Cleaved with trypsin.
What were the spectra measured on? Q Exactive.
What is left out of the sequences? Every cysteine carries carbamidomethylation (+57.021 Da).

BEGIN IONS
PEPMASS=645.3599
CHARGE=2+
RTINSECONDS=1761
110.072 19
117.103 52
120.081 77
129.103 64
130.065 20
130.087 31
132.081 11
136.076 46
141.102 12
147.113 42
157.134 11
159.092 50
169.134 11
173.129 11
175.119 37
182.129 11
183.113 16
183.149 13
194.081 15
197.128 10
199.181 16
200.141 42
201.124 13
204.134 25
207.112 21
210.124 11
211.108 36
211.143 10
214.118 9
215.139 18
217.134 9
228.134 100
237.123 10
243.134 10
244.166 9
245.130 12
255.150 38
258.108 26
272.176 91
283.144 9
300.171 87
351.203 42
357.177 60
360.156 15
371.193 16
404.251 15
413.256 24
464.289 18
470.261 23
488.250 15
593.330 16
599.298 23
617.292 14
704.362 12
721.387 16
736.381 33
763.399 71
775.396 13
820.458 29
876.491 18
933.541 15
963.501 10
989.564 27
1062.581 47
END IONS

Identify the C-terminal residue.
Lysine, written K.

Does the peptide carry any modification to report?
Modifications to report: none.

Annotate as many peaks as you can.
147.113 -> y1 +K, 204.134 -> y2 +G, 351.203 -> y3 +F, 464.289 -> y4 +I, 593.330 -> y5 +E, 721.387 -> y6 +Q, 820.458 -> y7 +V, 933.541 -> y8 +I, 1062.581 -> y9 +E, 228.134 -> b2 +VQ, 357.177 -> b3 +E, 470.261 -> b4 +I, 129.103 -> y1-H2O, 130.087 -> y1-NH3, 704.362 -> y6-NH3, 210.124 -> b2-H2O, 211.108 -> b2-NH3, 200.141 -> a2, 371.193 -> internal QEI, 120.081 -> immonium F

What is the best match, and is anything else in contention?
VQEIVQEIFGK
ID confidence: 99%
Not ruled out: none close

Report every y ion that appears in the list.
y1, y2, y3, y4, y5, y6, y7, y8 and y9.

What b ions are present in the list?
b2, b3 and b4.

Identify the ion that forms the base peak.
m/z 228.134 is identified as b2, representing the first 2 residues (VQ), charge 1+.

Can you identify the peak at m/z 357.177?
You are looking at b3 at m/z 357.177, which corresponds to the first 3 residues (VQE), charge 1+.